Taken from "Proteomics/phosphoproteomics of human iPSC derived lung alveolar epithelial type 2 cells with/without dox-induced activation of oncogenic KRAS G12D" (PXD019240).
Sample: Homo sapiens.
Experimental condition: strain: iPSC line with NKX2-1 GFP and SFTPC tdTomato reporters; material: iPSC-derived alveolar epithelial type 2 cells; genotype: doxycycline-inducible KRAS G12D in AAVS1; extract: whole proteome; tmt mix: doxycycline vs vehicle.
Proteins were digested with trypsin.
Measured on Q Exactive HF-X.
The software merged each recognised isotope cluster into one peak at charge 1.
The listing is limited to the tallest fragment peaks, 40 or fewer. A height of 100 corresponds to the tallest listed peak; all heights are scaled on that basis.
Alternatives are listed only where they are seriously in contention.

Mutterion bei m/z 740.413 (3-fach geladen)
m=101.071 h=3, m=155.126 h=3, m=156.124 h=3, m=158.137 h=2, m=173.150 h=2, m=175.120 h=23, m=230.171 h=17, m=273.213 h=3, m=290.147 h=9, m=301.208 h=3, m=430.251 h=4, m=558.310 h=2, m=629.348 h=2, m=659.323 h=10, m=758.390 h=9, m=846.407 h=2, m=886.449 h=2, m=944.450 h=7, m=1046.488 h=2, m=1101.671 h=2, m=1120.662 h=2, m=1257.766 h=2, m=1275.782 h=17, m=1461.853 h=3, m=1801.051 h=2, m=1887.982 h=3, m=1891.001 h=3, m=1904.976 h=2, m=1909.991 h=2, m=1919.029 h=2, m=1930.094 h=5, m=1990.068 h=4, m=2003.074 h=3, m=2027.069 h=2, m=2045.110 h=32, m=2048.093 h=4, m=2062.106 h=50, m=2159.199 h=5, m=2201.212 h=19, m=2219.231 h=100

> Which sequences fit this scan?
{"[TMT6plex]-AEQAEADK[TMT6plex]K[TMT6plex]AAEDR": "99%"}

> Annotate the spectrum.
101.07 -> imm(Q) | 175.12 -> y1 | 230.17 -> whole tag | 273.21 -> a1 | 290.15 -> y2 | 301.21 -> b1 | 430.25 -> b2 | 558.31 -> b3 | 629.35 -> b4 | 758.39 -> b5 | 944.45 -> b7 | 1257.77 -> y7-H2O | 1275.78 -> y7 | 1461.85 -> y9 | 1801.05 -> b11 | 1919.03 -> y13 | 1930.09 -> b12 | 2045.11 -> b13 | 2219.23 -> prec

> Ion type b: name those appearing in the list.
b1, b2, b3, b4, b5, b7, b11, b12 and b13.

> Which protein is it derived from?
Tropomyosin alpha-1 chain (TPM1, P09493), residues 22 to 35.

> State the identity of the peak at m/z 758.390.
mz=758.390; ion=b5; description=the first 5 residues (AEQAE), charge 1+